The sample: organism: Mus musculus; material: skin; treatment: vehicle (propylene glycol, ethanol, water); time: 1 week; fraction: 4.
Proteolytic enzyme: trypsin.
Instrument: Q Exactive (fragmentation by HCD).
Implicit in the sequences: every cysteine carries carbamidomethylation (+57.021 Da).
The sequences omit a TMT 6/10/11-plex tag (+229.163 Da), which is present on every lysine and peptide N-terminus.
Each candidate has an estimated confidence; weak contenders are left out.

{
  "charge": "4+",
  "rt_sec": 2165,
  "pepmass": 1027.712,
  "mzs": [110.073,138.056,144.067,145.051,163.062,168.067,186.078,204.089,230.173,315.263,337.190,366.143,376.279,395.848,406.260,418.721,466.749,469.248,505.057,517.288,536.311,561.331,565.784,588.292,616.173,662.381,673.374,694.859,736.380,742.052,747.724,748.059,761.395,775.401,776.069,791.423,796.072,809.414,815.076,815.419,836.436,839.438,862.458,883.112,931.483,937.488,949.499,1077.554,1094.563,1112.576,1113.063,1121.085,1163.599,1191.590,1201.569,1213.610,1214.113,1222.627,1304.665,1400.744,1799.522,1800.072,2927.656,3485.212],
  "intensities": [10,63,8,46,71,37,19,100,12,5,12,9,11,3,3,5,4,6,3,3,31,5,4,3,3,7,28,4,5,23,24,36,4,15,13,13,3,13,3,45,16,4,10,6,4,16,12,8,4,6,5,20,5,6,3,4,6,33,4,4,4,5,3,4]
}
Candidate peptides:
#1 LMSTEASQN[Glycan:HexNAc6Hex4]ITYHCK: 90%
Chemical formula: C162[13C]8H277N29[15N]2O80S2 | Bond coverage: 12 of 14 | From protein: Collagen alpha-1(I) chain (Col1a1, P11087) | Precursor neutral mass: 4106.819 Da
Assignments:
- 376.279: y1+ +K
- 536.311: y2+ +C
- 673.374: y3+ +H
- 337.190: y3++
- 836.436: y4+ +Y
- 418.721: y4++
- 937.488: y5+ +T
- 469.248: y5++
- 561.331: b3+ +LMS
- 662.381: b4+ +T
- 791.423: b5+ +E
- 862.458: b6+ +A
- 949.499: b7+ +S
- 1077.554: b8+ +Q
- 1191.590: b9+ +N
- 931.483: b7-H2O+
- 315.263: a1+
- 1163.599: a9+
- 138.056: HexNAc fragment oxonium
- 144.067: HexNAc fragment oxonium
- 168.067: HexNAc-2H2O oxonium
- 186.078: HexNAc-H2O oxonium
- 204.089: HexNAc oxonium
- 366.143: HexHexNAc oxonium
- 747.724: Y0+++
- 815.419: Y1+++
- 883.112: Y2+++
- 1121.085: Y0++
- 1222.627: Y1++
- 110.073: immonium H
- 230.173: cleaved tag
- 748.059: Y0+++ iso1